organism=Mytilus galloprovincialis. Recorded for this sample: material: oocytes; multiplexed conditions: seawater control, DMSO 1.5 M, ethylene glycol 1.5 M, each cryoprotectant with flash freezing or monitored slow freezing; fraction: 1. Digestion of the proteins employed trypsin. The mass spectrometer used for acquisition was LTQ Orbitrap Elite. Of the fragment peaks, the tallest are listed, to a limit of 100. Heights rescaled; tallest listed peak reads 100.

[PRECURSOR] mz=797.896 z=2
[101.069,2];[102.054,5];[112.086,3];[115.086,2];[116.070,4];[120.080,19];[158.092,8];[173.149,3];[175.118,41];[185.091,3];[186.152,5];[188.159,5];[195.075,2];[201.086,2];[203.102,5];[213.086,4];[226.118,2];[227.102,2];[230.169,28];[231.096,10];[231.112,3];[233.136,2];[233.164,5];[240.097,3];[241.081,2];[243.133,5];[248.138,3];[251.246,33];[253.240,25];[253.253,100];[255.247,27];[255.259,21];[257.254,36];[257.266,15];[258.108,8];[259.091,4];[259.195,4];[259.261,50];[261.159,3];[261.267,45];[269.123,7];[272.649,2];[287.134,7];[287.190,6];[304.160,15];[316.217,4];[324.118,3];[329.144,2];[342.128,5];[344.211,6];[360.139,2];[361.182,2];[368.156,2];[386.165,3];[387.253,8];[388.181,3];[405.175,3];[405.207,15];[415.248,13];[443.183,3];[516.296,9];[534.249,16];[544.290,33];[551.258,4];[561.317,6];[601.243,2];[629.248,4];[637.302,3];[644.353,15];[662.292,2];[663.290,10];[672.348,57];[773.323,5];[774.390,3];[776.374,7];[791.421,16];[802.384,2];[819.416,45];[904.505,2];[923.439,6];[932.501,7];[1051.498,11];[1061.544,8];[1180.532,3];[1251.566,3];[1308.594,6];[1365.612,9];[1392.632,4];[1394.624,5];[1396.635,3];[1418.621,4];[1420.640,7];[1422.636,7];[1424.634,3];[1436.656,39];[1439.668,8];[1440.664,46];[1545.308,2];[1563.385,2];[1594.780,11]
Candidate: [TMT6plex]-GGAEQFIEETER
Probability correct: 0.99
Mods: a TMT 6/10/11-plex tag on the N-terminus
Elemental formula: C65[13C]4H108N17[15N]O25
Calculated mass: 1593.7838 Da
Explained intensity: 44%
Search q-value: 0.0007
Species: Mytilus galloprovincialis
Order not shown by the fragments: none
Labelled peaks: 672.348 is b5, 819.416 is b6, 175.118 is y1, 544.290 is b4, 230.169 is cleaved tag, 120.080 is immonium F, 534.249 is y4, 791.421 is a6, 304.160 is y2, 405.207 is y3, 644.353 is a5, 415.248 is b3, 1051.498 is y8, 1594.780 is prec, 663.290 is y5, 516.296 is a4, 158.092 is y1-NH3, 387.253 is a3, 258.108 is internal-GAE, 1061.544 is b8, 287.134 is y2-NH3, 776.374 is y6, 932.501 is b7, 1308.594 is y11, 344.211 is b2, 287.190 is b1, 923.439 is y7, 342.128 is internal-EET-H2O, 102.054 is immonium E, 316.217 is a2, 259.195 is a1, 386.165 is internal-GAEQ, 112.086 is immonium R-NH3, 1180.532 is y9, 388.181 is y3-NH3, 405.175 is internal-EQF, 240.097 is internal-GAE-H2O, 904.505 is a7, 101.069 is immonium Q, 329.144 is internal-AEQ, 360.139 is internal-EET, 802.384 is b6-NH3